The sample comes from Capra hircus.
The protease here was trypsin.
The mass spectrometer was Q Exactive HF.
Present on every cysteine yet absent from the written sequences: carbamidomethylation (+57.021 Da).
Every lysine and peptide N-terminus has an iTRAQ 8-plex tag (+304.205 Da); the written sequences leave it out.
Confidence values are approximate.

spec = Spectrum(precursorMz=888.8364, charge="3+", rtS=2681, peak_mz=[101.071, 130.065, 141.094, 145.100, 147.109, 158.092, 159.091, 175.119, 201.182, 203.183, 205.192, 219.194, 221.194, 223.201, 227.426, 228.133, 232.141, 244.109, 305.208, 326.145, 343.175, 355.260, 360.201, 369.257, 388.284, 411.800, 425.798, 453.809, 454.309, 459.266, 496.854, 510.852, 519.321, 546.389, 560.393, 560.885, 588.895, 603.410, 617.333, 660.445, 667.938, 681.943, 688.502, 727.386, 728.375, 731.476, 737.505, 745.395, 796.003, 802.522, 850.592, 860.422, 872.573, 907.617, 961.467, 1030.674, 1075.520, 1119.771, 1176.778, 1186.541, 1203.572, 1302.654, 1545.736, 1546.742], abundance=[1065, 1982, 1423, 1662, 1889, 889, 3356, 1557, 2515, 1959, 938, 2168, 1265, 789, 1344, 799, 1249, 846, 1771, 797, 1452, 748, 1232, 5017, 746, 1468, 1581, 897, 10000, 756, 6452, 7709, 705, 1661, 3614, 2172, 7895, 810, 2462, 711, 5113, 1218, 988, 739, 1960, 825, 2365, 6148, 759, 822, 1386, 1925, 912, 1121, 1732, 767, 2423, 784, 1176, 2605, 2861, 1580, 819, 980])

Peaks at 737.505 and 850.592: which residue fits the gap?
Difference 113.087, in line with leucine or isoleucine (L/I) (residue mass 113.084).

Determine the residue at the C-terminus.
Arginine, i.e. R.

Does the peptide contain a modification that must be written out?
No, none.

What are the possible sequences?
- KLGLVGWVQNTDQGTVQGR | 99%

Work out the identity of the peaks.
  175.119 y1 +R
  232.141 y2 +G
  360.201 y3 +Q
  459.266 y4 +V
  617.333 y6 +GT
  745.395 y7 +Q
  860.422 y8 +D
  961.467 y9 +T
  1075.520 y10 +N
  1203.572 y11 +Q
  1302.654 y12 +V
  1545.736 y14 +GW
  737.505 b1 +K
  369.257 b1^2
  850.592 b2 +L
  425.798 b2^2
  907.617 b3 +G
  454.309 b3^2
  510.852 b4^2 +L
  1119.771 b5 +V
  560.393 b5^2
  1176.778 b6 +G
  588.895 b6^2
  681.943 b7^2 +W
  731.476 b8^2 +V
  158.092 y1-NH3
  343.175 y3-NH3
  727.386 y7-H2O
  728.375 y7-NH3
  1186.541 y11-NH3
  228.133 internal-VQ
  244.109 internal-GW
  101.071 Q immonium
  159.091 W immonium
  1546.742 y14+i

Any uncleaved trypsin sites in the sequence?
Total missed: 1 (after K1).

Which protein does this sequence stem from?
Acylphosphatase (ACYP1, A0A452FK47), residues 35 to 53.

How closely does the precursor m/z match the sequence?
The computed m/z is 888.8396; the error is therefore -3.6 ppm.